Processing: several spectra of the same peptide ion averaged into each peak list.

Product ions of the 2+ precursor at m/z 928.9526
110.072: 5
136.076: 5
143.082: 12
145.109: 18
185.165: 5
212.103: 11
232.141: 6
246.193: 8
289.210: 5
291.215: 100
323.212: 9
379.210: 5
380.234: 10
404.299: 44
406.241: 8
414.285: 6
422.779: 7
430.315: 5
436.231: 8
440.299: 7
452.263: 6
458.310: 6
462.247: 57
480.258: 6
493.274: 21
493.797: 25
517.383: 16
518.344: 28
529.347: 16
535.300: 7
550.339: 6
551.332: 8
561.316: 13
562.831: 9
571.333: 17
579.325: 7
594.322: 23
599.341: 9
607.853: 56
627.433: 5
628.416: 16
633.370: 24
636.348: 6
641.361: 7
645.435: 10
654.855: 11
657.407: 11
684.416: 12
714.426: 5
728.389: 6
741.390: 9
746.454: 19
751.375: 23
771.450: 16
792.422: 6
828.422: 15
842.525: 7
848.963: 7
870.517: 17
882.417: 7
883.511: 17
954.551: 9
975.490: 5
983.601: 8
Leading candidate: [iTRAQ4plex]-SFTVGDMFSFTSDK[iTRAQ4plex] [firm]
Chemical formula: C78[13C]6H125N17[15N]2O26S
Calculated mass: 1855.8906 Da
Explained intensity: 38%
Interpreted peaks: 145.109 tag ion; 232.141 b1; 291.215 y1; 379.210 b2; 406.241 y2; 452.263 a3; 462.247 b3-H2O; 480.258 b3; 493.274 y3; 551.332 a4; 561.316 b4-H2O; 579.325 b4; 594.322 y4; 636.348 b5; 741.390 y5; 751.375 b6; 828.422 y6; 882.417 b7; 975.490 y7

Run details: The sample was obtained from Plasmodium falciparum. The method of fragmentation was HCD.